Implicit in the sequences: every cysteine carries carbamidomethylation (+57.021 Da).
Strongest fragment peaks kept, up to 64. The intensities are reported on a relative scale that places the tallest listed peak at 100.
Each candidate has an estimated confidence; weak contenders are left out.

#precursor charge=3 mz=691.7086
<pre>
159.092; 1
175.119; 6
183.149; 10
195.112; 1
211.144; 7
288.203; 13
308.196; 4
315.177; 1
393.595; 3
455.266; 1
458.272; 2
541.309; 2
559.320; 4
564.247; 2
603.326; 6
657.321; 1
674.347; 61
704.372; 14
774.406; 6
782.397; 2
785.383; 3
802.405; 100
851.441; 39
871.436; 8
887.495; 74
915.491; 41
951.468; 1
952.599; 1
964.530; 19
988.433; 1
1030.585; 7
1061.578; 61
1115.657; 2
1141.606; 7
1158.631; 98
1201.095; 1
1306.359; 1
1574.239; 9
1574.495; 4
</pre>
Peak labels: 159.09 = immonium W, 175.12 = y1, 183.15 = int(IP-CO), 195.11 = int(PP), 211.14 = int(IP), 288.20 = y2, 308.20 = int(IPP), 455.27 = int(PPLF), 458.27 = b4, 541.31 = b5-H2O, 559.32 = b5, 564.25 = int(FTWE), 603.33 = y4, 657.32 = b6-NH3, 674.35 = b6, 704.37 = y5, 774.41 = a7, 785.38 = b7-NH3, 802.41 = b7, 851.44 = y6, 887.50 = a8, 915.49 = b8, 964.53 = y7, 1061.58 = y8, 1141.61 = y9-NH3, 1158.63 = y9
Rank 1: RLTSTDQIPPLFTWELR (almost certain)
Modified residues: none | Formula: C95H149N25O27 | Theoretical neutral mass: 2072.1055 Da | Error: -0.7 ppm | Matched intensity: 93% | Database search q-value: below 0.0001 | Measured neutral mass: 2072.104 Da

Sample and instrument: organism=Schistosoma mansoni. Sample details: material: esophageal fragment; time: adult, 45 days after mouse infection. enzyme=trypsin.